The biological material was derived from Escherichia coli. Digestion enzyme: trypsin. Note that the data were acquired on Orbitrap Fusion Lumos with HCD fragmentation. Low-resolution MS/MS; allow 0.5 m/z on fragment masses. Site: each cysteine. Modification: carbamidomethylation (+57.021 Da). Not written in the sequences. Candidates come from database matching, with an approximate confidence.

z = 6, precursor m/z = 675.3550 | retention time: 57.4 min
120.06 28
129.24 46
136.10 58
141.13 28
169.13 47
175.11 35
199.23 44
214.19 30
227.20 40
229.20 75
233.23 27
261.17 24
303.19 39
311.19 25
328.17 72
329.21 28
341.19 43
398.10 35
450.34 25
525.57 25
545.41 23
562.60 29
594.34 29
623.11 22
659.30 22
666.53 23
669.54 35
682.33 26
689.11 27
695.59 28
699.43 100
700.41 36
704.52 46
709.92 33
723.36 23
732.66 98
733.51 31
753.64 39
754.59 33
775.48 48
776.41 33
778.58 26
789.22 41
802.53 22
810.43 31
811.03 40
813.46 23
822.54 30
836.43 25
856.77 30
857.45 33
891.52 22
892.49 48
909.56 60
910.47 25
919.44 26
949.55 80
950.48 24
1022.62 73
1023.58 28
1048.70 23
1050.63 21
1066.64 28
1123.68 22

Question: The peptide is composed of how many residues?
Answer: It has 36 residues.

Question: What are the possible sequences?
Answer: LFLTHGHLFGPENLPALNQNDVLVYGHTHLPVAEQR
Match confidence: 99%
Alternatives: none

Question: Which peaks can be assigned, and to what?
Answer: 699.43 is y6; 732.66 is b13^2+; 949.55 is y8; 136.10 is Imm-Y; 704.52 is y12^2+; 789.22 is b14^2+; 303.19 is y2; 700.41 is y6 13C; 669.54 is b6; 175.11 is y1; 810.43 is b22^3+ or y14^2+; 594.34 is b5-H2O or y10^2+; 562.60 is b10^2+; 1066.64 is b9; 120.06 is Imm-F; 233.23 is a2; 919.44 is b8; 682.33 is y6-NH3; 261.17 is b2; 950.48 is y8 13C; 891.52 is a8; 623.11 is y11^2+; 1123.68 is b10; 1050.63 is y9

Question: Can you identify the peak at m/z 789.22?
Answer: That's b14^2+ at m/z 789.22, in other words the first 14 residues (LFLTHGHLFGPENL), charge 2+.

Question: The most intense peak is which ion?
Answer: It is y6 at m/z 699.43: the last 6 residues (PVAEQR), charge 1+.

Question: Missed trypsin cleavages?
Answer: Missed sites: 0.